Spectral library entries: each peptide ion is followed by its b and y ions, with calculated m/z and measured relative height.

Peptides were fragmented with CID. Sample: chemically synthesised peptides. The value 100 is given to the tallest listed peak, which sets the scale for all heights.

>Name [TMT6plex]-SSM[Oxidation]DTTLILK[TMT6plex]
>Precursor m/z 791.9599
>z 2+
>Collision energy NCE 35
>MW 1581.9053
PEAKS
376.276  40 "y1"
489.360  40 "y2"
602.444  80 "y3"
666.297  60 "b4"
917.623  100 "y6"
1094.560  20 "b8"
1207.644  20 "b9"

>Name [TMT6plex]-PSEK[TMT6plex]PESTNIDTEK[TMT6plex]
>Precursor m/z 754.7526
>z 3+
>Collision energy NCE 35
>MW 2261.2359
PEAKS
376.276  18 "y1"
414.255  3 "b2"
450.781  18 "b4(2+)"
499.308  4 "b5(2+)"
505.318  7 "y2"
525.287  1 "y7(2+)"
543.298  14 "b3"
563.829  41 "b6(2+)"
606.366  53 "y3"
607.345  28 "b7(2+)"
657.869  13 "b8(2+)"
681.851  2 "y10(2+)"
714.890  63 "b9(2+)"
721.393  32 "y4"
771.432  18 "b10(2+)"
828.946  100 "b11(2+)"
834.477  9 "y5"
860.480  25 "y11(2+)"
879.470  7 "b12(2+)"
900.555  8 "b4"
925.001  2 "y12(2+)"
943.991  19 "b13(2+)"
948.520  9 "y6"
968.517  7 "y13(2+)"
1049.568  5 "y7"
1126.651  2 "b6"
1136.600  13 "y8"
1362.695  10 "y10"
1428.773  2 "b9"
1656.885  1 "b11"

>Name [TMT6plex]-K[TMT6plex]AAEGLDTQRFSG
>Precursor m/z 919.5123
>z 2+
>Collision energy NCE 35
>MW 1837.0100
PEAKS
466.241  2 "y4"
514.829  3 "b6(2+)"
572.342  20 "b7(2+)"
587.428  20 "b1"
594.299  4 "y5"
622.866  6 "b8(2+)"
626.302  2 "y12(2+)"
658.465  12 "b2"
686.895  6 "b9(2+)"
695.347  99 "y6"
729.502  13 "b3"
764.946  22 "b10(2+)"
810.374  10 "y7"
838.480  8 "b11(2+)"
858.545  38 "b4"
881.996  27 "b12(2+)"
980.480  30 "y9"
1028.651  7 "b6"
1109.522  5 "y10"
1143.677  100 "b7"
1180.559  8 "y11"
1244.725  2 "b8"
1251.596  18 "y12"
1372.784  3 "b9"

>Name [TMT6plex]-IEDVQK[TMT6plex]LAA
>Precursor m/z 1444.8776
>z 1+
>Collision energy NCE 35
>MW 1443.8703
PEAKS
472.297  2 "b2"
587.324  15 "b3"
631.434  7 "y4"
686.392  6 "b4"
759.493  7 "y5"
814.451  12 "b5"
858.561  27 "y6"
973.588  11 "y7"
1102.631  11 "y8"
1171.709  82 "b6"
1284.793  100 "b7"
1355.830  89 "b8"

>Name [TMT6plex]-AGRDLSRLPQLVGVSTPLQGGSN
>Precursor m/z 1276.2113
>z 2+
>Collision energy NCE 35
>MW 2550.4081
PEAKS
514.330  18 "b3"
629.357  100 "b4"
672.331  12 "y7"
718.930  2 "b11(2+)"
742.441  8 "b5"
768.465  10 "b12(2+)"
773.379  5 "y8"
796.975  12 "b13(2+)"
829.473  10 "b6"
846.510  22 "b14(2+)"
860.411  2 "y9"
890.026  8 "b15(2+)"
940.549  15 "b16(2+)"
959.479  2 "y10"
985.574  18 "b7"
1016.501  8 "y11"
1045.618  22 "b18(2+)"
1097.601  5 "y21(2+)"
1098.658  27 "b8"
1109.647  20 "b19(2+)"
1115.569  5 "y12"
1126.111  5 "y22(2+)"
1138.158  15 "b20(2+)"
1166.669  22 "b21(2+)"
1195.711  20 "b9"
1210.185  88 "b22(2+)"
1228.653  12 "y13"
1323.769  5 "b10"
1436.854  27 "b11"
1453.765  10 "y15"
1535.922  10 "b12"
1592.943  5 "b13"
1692.012  2 "b14"
1722.950  2 "y17"
1809.982  5 "y18"
1923.066  27 "y19"

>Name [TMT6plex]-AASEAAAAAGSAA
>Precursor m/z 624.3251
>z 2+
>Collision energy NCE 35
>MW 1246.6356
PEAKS
376.183  17 "y5"
518.257  17 "y7"
588.319  100 "b4"
589.294  50 "y8"
801.430  17 "b7"
872.468  50 "b8"
943.505  33 "b9"

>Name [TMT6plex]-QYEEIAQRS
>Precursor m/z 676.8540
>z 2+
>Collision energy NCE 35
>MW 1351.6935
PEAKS
262.151  2 "y2"
358.229  25 "b1"
390.210  4 "y3"
461.247  7 "y4"
521.292  12 "b2"
574.331  44 "y5"
624.333  100 "b8(2+)"
650.335  39 "b3"
703.373  28 "y6"
779.377  82 "b4"
832.416  14 "y7"
892.461  46 "b5"
963.498  33 "b6"
995.479  42 "y8"
1091.557  11 "b7"

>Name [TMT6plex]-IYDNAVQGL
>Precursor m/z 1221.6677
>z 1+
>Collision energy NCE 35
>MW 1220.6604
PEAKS
343.254  1 "b1"
506.318  8 "b2"
621.345  60 "b3"
735.387  26 "b4"
806.425  67 "b5"
879.421  3 "y8"
905.493  100 "b6"
1033.552  97 "b7"
1090.573  30 "b8"

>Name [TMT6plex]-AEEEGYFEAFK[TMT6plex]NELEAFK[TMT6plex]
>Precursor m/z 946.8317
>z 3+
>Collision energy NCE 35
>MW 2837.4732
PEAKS
301.207  6 "b1"
376.276  38 "y1"
430.250  20 "b2"
523.344  30 "y2"
559.292  30 "b3"
594.381  52 "y3"
688.335  40 "b4"
718.929  18 "y8(2+)"
723.424  40 "y4"
745.357  22 "b5"
792.464  50 "y9(2+)"
827.982  100 "y10(2+)"
836.508  48 "y5"
880.451  84 "b11(2+)"
892.503  26 "y11(2+)"
908.420  50 "b6"
937.472  22 "b12(2+)"
965.551  30 "y6"
1001.994  56 "b13(2+)"
1047.569  14 "y13(2+)"
1055.488  26 "b7"
1058.536  30 "b14(2+)"
1076.080  78 "y14(2+)"
1079.593  44 "y7"
1123.057  100 "b15(2+)"
1140.601  40 "y15(2+)"
1158.575  72 "b16(2+)"
1184.531  58 "b8"
1205.123  34 "y16(2+)"
1232.110  52 "b17(2+)"
1255.568  22 "b9"
1269.644  34 "y17(2+)"
1402.636  14 "b10"
1436.851  10 "y8"
1583.920  4 "y9"
1654.957  4 "y10"

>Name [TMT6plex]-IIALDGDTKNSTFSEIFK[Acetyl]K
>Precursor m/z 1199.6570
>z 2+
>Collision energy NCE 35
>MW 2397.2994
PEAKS
343.254  10 "b1"
456.338  26 "b2"
527.375  29 "b3"
578.842  1 "b9(2+)"
635.864  2 "b10(2+)"
640.460  21 "b4"
679.380  2 "b11(2+)"
685.869  2 "y11(2+)"
706.413  2 "y5"
755.486  100 "b5"
793.445  1 "y6"
812.508  8 "b6"
822.417  2 "y14(2+)"
846.954  3 "b14(2+)"
879.931  2 "y15(2+)"
911.475  4 "b15(2+)"
927.535  50 "b7"
936.473  8 "y16(2+)"
940.514  5 "y7"
968.017  2 "b16(2+)"
1028.583  5 "b8"
1041.562  15 "y8"
1126.604  9 "b18(2+)"
1128.594  12 "y9"
1156.677  11 "b9"
1242.636  3 "y10"
1270.720  13 "b10"
1357.752  15 "b11"
1370.731  2 "y11"
1458.800  1 "b12"
1471.779  54 "y12"
1586.806  5 "y13"
1605.869  3 "b13"
1643.828  73 "y14"
1692.901  1 "b14"
1758.854  19 "y15"
1871.938  12 "y16"
1942.976  12 "y17"

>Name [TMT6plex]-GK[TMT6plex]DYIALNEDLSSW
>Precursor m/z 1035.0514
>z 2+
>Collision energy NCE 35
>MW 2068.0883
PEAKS
610.376  11 "b7(2+)"
644.450  3 "b2"
667.398  17 "b8(2+)"
731.919  23 "b9(2+)"
736.315  1 "y6"
759.477  48 "b3"
789.432  100 "b10(2+)"
845.974  56 "b11(2+)"
850.358  2 "y7"
889.490  50 "b12(2+)"
891.959  2 "y13(2+)"
922.540  20 "b4"
933.006  34 "b13(2+)"
963.442  12 "y8"
1106.661  15 "b6"
1147.563  1 "y10"
1219.745  16 "b7"
1310.626  5 "y11"
1333.788  6 "b8"
1462.831  4 "b9"
1577.858  3 "b10"
1690.942  2 "b11"

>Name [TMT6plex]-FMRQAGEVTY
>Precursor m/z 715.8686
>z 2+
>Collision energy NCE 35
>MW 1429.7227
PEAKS
283.129  9 "y2"
377.239  10 "b1"
382.197  3 "y3"
432.242  5 "b5(2+)"
460.752  6 "b6(2+)"
508.279  5 "b2"
511.240  13 "y4"
525.274  55 "b7(2+)"
568.261  3 "y5"
574.808  32 "b8(2+)"
625.332  100 "b9(2+)"
639.298  2 "y6"
664.380  10 "b3"
792.439  2 "b4"
863.476  3 "b5"
920.497  3 "b6"
923.458  3 "y8"
1049.540  15 "b7"
1054.499  6 "y9"
1148.608  15 "b8"
1249.656  2 "b9"

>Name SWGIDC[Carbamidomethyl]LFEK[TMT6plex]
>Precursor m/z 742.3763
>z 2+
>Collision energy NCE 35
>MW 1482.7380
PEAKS
274.119  8 "b2"
331.140  3 "b3"
376.276  98 "y1"
444.224  18 "b4"
505.318  30 "y2"
559.251  4 "b5"
577.310  51 "y7(2+)"
605.821  47 "y8(2+)"
652.387  52 "y3"
698.860  100 "y9(2+)"
719.282  83 "b6"
765.471  5 "y4"
925.501  35 "y5"
979.434  16 "b8"
1040.528  42 "y6"
1108.477  29 "b9"
1153.612  10 "y7"
1210.634  29 "y8"

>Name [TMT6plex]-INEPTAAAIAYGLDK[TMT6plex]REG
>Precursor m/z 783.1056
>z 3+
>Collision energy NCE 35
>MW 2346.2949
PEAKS
343.254  10 "b1"
359.724  100 "y4(2+)"
361.183  5 "y3"
457.297  17 "b2"
473.780  7 "y6(2+)"
502.290  7 "y7(2+)"
583.822  22 "y8(2+)"
586.340  44 "b3"
619.341  20 "y9(2+)"
675.883  27 "y10(2+)"
683.393  15 "b4"
711.401  12 "y11(2+)"
718.441  80 "y4"
746.920  32 "y12(2+)"
832.962  10 "y14(2+)"
833.468  20 "y5"
855.477  24 "b6"
881.488  98 "y15(2+)"
926.514  17 "b7"
946.010  17 "y16(2+)"
946.552  17 "y6"
994.067  20 "b15(2+)"
997.552  34 "b8"
1003.573  98 "y7"
1110.636  20 "b9"
1166.637  17 "y8"
1181.673  10 "b10"
1237.674  20 "y9"
1344.736  7 "b11"
1350.758  5 "y10"
1401.758  2 "b12"
1421.795  5 "y11"